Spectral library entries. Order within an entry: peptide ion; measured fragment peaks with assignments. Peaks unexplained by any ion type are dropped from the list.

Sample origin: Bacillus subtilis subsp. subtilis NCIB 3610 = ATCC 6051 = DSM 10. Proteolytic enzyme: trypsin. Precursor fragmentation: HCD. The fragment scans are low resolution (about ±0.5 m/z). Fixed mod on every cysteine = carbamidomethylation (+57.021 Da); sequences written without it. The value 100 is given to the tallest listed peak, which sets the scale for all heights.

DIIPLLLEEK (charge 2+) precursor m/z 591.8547
(841.4 100) (y7)
(201.1 71) (a2)
(229.1 62) (b2)
(421.3 28) (b4-H2O or y7++)
(842.5 21) (y7 isotope)
(954.5 21) (y8)
(276.2 10) (y2)
(631.3 10) (y5)
(324.2 10) (b3-H2O)
(518.3 10) (y4)
(211.1 8) (b2-H2O)
(258.1 7) (y2-H2O)
(955.6 7) (y8 isotope)
(744.3 7) (y6)
(405.2 6) (y3)
(342.1 6) (b3)
(314.1 4) (a3)
Estimated probability: 99%

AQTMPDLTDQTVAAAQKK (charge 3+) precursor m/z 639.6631
(743.6 100) (y14++)
(616.2 51) (y6)
(301.2 40) (b3)
(283.2 36) (b3-H2O)
(1160.6 25) (y11)
(275.2 25) (y2)
(715.4 24) (y7)
(816.3 20) (y8)
(386.2 20) (y3-NH3)
(257.2 17) (y2-H2O)
(545.3 17) (y5)
(414.1 16) (b4-H2O)
(809.2 16) (y15++)
(474.2 15) (y4)
(1161.7 12) (y11 isotope)
(637.3 11) (y12++)
(1059.4 11) (y10)
(403.2 11) (y3)
Estimated probability: 99%